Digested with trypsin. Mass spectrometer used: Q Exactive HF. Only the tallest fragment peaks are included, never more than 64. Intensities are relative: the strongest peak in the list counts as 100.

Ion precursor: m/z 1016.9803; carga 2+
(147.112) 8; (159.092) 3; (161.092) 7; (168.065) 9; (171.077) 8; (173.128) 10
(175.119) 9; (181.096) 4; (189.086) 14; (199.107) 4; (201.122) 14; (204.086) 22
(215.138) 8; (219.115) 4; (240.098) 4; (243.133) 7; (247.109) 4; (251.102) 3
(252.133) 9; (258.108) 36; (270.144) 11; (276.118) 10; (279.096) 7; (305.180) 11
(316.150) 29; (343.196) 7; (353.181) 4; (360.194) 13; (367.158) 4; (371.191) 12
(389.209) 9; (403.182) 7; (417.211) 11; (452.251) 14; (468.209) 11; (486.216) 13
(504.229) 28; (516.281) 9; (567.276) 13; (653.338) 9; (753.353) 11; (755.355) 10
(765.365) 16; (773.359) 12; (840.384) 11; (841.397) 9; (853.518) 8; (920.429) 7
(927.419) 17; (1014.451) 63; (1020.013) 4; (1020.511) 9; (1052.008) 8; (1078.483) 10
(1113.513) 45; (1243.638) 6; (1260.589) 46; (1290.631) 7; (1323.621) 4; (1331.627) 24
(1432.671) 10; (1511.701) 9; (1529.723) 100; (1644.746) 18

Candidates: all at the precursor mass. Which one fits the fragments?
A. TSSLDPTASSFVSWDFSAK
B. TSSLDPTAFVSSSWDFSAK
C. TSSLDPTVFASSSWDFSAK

Candidate B.

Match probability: 99%
Assigned peaks:
- y1, 147.112
- immonium W, 159.092
- a2, 161.092
- b2-H2O, 171.077
- PT-H2O internal, 181.096
- b2, 189.086
- PT internal, 199.107
- y2-NH3, 201.122
- PTA-H2O internal, 252.133
- b3-H2O, 258.108
- PTA internal, 270.144
- b3, 276.118
- y3, 305.180
- SLD internal, 316.150
- b4-H2O, 371.191
- b4, 389.209
- SSLD internal, 403.182
- PTAF internal, 417.211
- y4, 452.251
- b5-H2O, 486.216
- b5, 504.229
- PTAFV internal, 516.281
- y5, 567.276
- y6, 753.353
- b8-H2O, 755.355
- y14^2, 765.365
- b8, 773.359
- y7, 840.384
- b9, 920.429
- y8, 927.419
- y9, 1014.451
- y10, 1113.513
- y11, 1260.589
- y12, 1331.627
- y13, 1432.671
- y14-H2O, 1511.701
- y14, 1529.723
- y15, 1644.746